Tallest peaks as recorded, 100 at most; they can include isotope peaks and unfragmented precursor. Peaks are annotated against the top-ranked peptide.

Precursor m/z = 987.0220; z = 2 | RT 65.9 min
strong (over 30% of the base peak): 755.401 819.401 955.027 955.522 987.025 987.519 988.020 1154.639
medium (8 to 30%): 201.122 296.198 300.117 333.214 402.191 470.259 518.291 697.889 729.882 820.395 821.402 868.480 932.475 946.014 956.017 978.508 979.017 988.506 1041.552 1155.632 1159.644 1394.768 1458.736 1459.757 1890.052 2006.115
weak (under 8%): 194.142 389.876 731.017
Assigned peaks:
- 201.122: b(2)
- 296.198: b(3)-H2O
- 300.117: int PSD
- 333.214: y(3)
- 518.291: y(5)
- 729.882: y(14)^2
- 755.401: y(8)-CH4SO
- 819.401: y(8)
- 868.480: y(9)-CH4SO
- 932.475: y(9)
- 978.508: prec-NH3^2
- 979.017: prec-NH3^2+i
- 1041.552: b(10)
- 1154.639: b(11)
- 1155.632: b(11)+i
- 1159.644: y(11)
- 1458.736: y(14)
ID: ISISNPSDKVLPGM[Oxidation]NASVK
Est. probability: 90%
Modified residues: oxidation on M14 | Elemental formula: C84H145N23O29S | Mass error: -0.2 ppm | Intensity explained: 38% | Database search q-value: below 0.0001 | Protein: YhbJ (BATR1942_02100, A0ABN3Z641) | Residues: 189-207 | Organism: Bacillus atrophaeus

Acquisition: The sample originates from Bacillus atrophaeus ATCC 9372. Recorded for this sample: strain: ATCC 9372; material: spores; extract: SDS-PAGE single band, trypsin digest. Proteolysis was carried out with trypsin. Analysis was carried out on Q Exactive HF.